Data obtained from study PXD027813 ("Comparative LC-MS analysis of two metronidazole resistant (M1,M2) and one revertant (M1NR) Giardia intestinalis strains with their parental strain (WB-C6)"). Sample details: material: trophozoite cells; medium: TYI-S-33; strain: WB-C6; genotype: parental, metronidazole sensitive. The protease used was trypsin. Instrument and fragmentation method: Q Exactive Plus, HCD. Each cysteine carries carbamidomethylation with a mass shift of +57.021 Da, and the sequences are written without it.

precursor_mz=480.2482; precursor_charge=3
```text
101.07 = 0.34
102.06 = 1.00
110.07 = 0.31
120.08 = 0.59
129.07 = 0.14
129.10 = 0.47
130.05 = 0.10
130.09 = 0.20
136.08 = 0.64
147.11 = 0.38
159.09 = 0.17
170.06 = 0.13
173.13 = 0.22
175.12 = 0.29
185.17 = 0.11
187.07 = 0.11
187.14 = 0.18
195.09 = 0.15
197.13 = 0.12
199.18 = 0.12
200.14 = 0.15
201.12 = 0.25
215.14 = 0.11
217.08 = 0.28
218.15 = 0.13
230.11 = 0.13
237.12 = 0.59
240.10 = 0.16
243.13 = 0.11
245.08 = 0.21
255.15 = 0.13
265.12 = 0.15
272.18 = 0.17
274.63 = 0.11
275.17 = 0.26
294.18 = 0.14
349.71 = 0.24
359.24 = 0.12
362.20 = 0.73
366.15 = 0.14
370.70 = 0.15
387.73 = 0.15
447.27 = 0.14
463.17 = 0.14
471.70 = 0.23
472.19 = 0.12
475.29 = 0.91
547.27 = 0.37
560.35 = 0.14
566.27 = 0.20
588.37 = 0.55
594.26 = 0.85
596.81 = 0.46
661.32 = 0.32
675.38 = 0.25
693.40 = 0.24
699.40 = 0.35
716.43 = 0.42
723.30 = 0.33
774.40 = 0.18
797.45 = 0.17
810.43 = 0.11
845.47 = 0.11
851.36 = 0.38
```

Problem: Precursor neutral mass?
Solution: 1437.723 Da. Working: subtract the proton mass 1.00728 from the m/z, then multiply by 3.

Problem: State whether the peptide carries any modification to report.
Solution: Negative.

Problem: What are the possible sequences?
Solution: {"HGNGDLEQILSGAK": "very strong, 99%"}

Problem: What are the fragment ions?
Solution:
mz,ion
101.07,imm Q
102.06,imm E
110.07,imm H
129.10,y1-H2O
130.09,y1-NH3
147.11,y1
195.09,b2
200.14,y2-H2O
201.12,y2-NH3
218.15,y2
275.17,y3
349.71,y7-H2O++
362.20,y4
366.15,b4
463.17,b5-H2O
475.29,y5
566.27,a6
588.37,y6
594.26,b6
699.40,y7-NH3
716.43,y7
723.30,b7
845.47,y8
851.36,b8

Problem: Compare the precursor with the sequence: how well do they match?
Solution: Error in ppm: +1.1 (calculated m/z 480.2477).

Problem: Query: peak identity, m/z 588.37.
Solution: The peak at m/z 588.37 is assigned to y6, which represents the last 6 residues (ILSGAK), charge 1+.